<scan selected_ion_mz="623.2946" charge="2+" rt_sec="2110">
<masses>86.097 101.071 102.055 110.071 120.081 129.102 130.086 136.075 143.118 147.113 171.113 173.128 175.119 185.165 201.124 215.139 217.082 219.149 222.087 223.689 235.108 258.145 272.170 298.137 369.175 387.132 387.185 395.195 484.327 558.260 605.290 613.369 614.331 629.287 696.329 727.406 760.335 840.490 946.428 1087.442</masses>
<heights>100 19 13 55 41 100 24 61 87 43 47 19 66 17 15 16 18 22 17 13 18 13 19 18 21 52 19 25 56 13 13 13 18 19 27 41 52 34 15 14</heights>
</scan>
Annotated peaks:
ion	m/z
y1-18	129.102
y1-17	130.086
immonium Y	136.075
a2	143.118
y1	147.113
b2	171.113
a3	258.145
b4-18	369.175
b4	387.185
y3	395.195
y4	558.260
y6	760.335
Rank 1: AVDTVMAYM[Oxidation]TK (very strong, 99%)
Mods: oxidation on M9
Precursor mass error: -2.8 ppm
Bond coverage: 6 of 10
Protein match: Glycerophosphocholine choline phosphodiesterase ENPP6 (ENPP6, F1N5C8)
Protein positions: 212-222
Protein's organism: Bos taurus
Order not fixed by the main ion series: A1-V2, D3-T4, M6-A7, M9-T10

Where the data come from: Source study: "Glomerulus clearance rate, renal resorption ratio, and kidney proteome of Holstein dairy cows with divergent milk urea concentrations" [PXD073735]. Sampled organism(s): Bos taurus. Sample details: strain: German Holstein; material: kidney cortex and medulla; medium: total mixed ration, 15% crude protein. Digestion of the proteins employed trypsin. What were the spectra measured on? Q Exactive HF.